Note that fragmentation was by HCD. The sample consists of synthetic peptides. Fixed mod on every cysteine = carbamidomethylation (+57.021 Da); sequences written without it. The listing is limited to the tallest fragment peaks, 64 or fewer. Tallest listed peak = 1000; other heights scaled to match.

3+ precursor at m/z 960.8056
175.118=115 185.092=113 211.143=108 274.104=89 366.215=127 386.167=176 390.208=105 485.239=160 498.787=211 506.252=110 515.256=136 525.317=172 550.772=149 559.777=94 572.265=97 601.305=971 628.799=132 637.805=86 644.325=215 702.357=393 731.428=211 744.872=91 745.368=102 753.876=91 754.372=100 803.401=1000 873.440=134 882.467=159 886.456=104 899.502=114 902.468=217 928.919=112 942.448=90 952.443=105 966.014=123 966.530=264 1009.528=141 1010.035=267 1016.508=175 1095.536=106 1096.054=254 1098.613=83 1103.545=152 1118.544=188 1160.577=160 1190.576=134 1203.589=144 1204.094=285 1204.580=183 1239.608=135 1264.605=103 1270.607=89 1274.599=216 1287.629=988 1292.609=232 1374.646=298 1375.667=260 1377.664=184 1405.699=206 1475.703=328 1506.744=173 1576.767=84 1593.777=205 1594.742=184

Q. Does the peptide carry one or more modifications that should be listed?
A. None to report.

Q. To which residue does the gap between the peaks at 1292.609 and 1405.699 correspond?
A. For a gap of 113.090, the match is leucine or isoleucine (L/I), with residue mass 113.084.

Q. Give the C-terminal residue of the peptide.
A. Arginine [R].

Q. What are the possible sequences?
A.
1) SRAPLSSSSSSASSITSPSSNVTTPNSQR [almost certain, 99%]

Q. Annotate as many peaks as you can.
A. y1 at 175.12, internal SP at 185.09, internal PL at 211.14, internal PSSN at 386.17, y3 at 390.21, internal PSSNV at 485.24, b11-H2O^2 at 515.26, b5 at 525.32, b12-H2O^2 at 550.77, b12^2 at 559.78, y5 at 601.31, b14-H2O^2 at 637.81, y12^2 at 644.33, y6 at 702.36, b16-H2O^2 at 744.87, b16-NH3^2 at 745.37, b16^2 at 753.88, b16^2 M+1 at 754.37, y7 at 803.40, b9 at 873.44, y8 at 902.47, b10-H2O at 942.45, y19-NH3^2 at 952.44, y9 at 1016.51, y10 at 1103.55, b12 at 1118.54, y11 at 1190.58, a14 at 1264.61, y12-NH3 at 1270.61, b14-H2O at 1274.60, y12 at 1287.63, b14 at 1292.61, y13 at 1374.65, b15 at 1405.70, y14 at 1475.70, b16 at 1506.74, b17-NH3 at 1576.77, b17 at 1593.78

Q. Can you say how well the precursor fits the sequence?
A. That is an error of +3.2 ppm, since the calculated m/z is 960.8025.

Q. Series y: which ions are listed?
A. y1, y3, y5, y6, y7, y8, y9, y10, y11, y12, y13 and y14.

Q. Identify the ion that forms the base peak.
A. m/z 803.401 is y7: the last 7 residues (TTPNSQR), charge 1+.